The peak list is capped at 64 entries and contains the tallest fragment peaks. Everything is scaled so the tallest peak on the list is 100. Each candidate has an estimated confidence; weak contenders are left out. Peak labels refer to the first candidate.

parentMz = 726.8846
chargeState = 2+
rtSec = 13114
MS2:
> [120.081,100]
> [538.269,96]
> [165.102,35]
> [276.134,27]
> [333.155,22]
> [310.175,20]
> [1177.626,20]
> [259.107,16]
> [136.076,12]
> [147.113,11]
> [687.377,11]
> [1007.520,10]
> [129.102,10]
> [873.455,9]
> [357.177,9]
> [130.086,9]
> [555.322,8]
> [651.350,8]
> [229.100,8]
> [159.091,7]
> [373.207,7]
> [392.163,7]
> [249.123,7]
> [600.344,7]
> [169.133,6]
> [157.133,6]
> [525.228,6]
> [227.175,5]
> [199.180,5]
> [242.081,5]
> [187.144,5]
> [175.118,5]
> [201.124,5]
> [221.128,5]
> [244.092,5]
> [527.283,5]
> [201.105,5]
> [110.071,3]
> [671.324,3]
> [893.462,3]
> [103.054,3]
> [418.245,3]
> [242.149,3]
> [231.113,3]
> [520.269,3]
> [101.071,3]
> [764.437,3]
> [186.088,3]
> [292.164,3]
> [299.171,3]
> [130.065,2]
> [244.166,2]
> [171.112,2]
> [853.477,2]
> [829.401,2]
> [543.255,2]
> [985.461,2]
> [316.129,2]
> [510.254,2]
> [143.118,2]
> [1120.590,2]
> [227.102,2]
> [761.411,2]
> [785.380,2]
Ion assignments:
147.113  y(1) +K
310.175  y(2) +Y
538.269  y(4) +PM
651.350  y(5) +I
764.437  y(6) +L
1007.520  y(8) +NE
1177.626  y(10) +GL
276.134  b(2) +FQ
333.155  b(3) +G
129.102  y(1)-H2O
130.086  y(1)-NH3
292.164  y(2)-H2O
259.107  b(2)-NH3
316.129  b(3)-NH3
543.255  b(5)-NH3
785.380  b(7)-NH3
143.118  int(GL-CO)
171.112  int(GL)
186.088  int(QG)
199.180  int(LI-CO)
201.105  int(PM-CO)
227.175  int(LI)
229.100  int(PM)
244.092  int(NE)
299.171  int(QGL)
357.177  int(LNE)
392.163  int(PMY)
101.071  Q immonium
120.081  F immonium
136.076  Y immonium
Proposed peptide: FQGLNELIPMYK
Probability: 0.99
Other contenders: n/a
Mods: none
Calculated monoisotopic mass: 1451.7483 Da
Matched intensity: 70%
Bond coverage: 8 of 11
Protein match: Endoplasmic reticulum aminopeptidase 1 (ERAP1, Q9NZ08)
Protein positions: 674-685
Species: Homo sapiens
Observed mass: 1451.755 Da

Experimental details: Sample source (organism): Homo sapiens. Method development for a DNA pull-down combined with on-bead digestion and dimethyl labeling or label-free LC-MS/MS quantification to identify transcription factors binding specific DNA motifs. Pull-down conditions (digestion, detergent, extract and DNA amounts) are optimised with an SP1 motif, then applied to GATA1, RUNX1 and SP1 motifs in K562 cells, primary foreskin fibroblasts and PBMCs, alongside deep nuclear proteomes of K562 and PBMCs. Sample conditions: material: peripheral blood mononuclear cell nuclear extract; treatment: none (nuclear proteome); extract: nuclear extract, FASP digest; method: label-free, SAX fractionation; fraction: SAX pH 6. The experiment used HCD for fragmentation.